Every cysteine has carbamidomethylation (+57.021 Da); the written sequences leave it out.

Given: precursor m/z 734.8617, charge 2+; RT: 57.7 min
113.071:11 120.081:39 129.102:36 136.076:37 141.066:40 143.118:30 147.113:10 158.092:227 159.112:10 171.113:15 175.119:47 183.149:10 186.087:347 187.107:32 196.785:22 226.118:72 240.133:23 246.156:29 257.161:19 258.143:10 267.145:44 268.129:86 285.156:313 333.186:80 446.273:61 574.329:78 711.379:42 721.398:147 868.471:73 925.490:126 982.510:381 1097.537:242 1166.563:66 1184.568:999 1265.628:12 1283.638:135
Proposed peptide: NAVSN[+0.9840]GGFFQLSAR
Match confidence: secure
Formula: C64H97N19O21
Calculated mass: 1467.7106 Da
Intensity explained: 93%
Protein: Mannan endo-1,6-alpha-mannosidase (SMACR_01656, A0A8S8ZC70)
Organism: Sordaria macrospora
Order not fixed by the main ion series: N1-A2
Peak annotations: 120.081: imm. F | 143.118: int(AV-28) | 158.092: a2 | 159.112: int(VS-28) | 171.113: int(AV) | 175.119: y1 | 186.087: b2 | 187.107: int(VS) | 240.133: int(AVS-18) | 246.156: y2 | 257.161: a3 | 258.143: int(AVS) | 267.145: b3-18 | 268.129: b3-17 | 285.156: b3 | 333.186: y3 | 446.273: y4 | 574.329: y5 | 721.398: y6 | 868.471: y7 | 925.490: y8 | 982.510: y9 | 1097.537: y10 | 1166.563: y11-18 | 1184.568: y11 | 1265.628: y12-18 | 1283.638: y12

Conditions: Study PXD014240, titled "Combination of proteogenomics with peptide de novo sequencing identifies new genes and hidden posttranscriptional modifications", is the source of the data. Sample from Sordaria macrospora. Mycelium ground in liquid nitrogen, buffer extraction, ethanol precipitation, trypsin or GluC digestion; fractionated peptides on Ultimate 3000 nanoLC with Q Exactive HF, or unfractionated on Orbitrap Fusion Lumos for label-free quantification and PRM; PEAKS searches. Sample details: strain: R19027 (wild type); genotype: wild type; genome: PRJNA391581; material: mycelium; time: 7 days; medium: BMM liquid medium; method: trypsin digestion, pH 8. The digesting enzyme was trypsin.